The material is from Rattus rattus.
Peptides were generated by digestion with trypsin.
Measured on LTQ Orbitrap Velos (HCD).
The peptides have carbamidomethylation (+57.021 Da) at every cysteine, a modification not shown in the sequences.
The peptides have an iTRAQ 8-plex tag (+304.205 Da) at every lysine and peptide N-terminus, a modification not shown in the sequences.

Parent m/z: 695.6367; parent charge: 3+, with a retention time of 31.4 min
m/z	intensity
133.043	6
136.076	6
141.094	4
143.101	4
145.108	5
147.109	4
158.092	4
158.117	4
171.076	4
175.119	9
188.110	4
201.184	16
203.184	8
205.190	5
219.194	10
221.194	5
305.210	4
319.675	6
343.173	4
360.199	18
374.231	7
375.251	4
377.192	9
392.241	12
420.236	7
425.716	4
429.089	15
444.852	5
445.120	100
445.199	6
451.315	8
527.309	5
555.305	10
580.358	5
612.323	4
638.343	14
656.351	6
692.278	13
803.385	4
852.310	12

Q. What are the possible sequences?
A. SYTM[Oxidation]ESTLCGCDQGR (99%)

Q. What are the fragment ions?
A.
360.199 y3
638.343 b3-H2O
692.278 y6
852.310 y7
392.241 b1
555.305 b2
175.119 y1
133.043 immonium C(cam)
656.351 b3
136.076 immonium Y
527.309 a2
158.092 y1-NH3
343.173 y3-NH3
305.210 tag ion
803.385 b4

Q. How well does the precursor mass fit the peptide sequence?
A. From the calculated m/z, 695.6378, an error of -1.6 ppm follows.

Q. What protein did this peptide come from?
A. Cytosolic carboxypeptidase 1 (Agtpbp1, A6KAI4, Rattus norvegicus), residues 1091 to 1105.

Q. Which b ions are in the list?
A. b1, b2, b3 and b4.

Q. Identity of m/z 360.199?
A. Identity of m/z 360.199: y3 - the last 3 residues (QGR), charge 1+.